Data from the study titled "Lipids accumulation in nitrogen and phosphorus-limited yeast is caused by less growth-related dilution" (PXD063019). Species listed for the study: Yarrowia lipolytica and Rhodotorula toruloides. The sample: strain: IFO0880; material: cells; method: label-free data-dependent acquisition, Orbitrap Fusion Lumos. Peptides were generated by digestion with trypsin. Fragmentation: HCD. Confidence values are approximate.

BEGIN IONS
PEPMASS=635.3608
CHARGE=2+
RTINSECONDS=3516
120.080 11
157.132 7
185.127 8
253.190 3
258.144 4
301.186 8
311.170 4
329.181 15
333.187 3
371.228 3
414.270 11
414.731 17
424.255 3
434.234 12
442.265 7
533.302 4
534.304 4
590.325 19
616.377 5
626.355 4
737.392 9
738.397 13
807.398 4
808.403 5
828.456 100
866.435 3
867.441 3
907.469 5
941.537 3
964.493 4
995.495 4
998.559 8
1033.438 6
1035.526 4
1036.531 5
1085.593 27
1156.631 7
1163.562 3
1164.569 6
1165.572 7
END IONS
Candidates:
#1 IASGLPDQSLLR | 0.99
Modified residues: none
Monoisotopic mass: 1268.7089 Da
Precursor error: -1.4 ppm
Matched intensity: 63%
Backbone bonds with an ion: 6 of 11
Observed mass: 1268.707 Da
Fragment ions:
616.38: y5
828.46: y7
414.73: y7++
941.54: y8
998.56: y9
1085.59: y10
1156.63: y11
185.13: b2
329.18: b4
442.27: b5
311.17: b4-H2O
424.26: b5-H2O
157.13: a2
301.19: a4
414.27: a5
626.36: parent-H2O++
258.14: internal SGL
Probable second peptide in the scan: IGEHLQEVGAEFGVTTGR/3 at m/z 633.99, with y3 333.19, y4 434.23, y5 533.30, y6 590.33, y7 737.39, b7 807.40, y8 866.44, b11 1163.56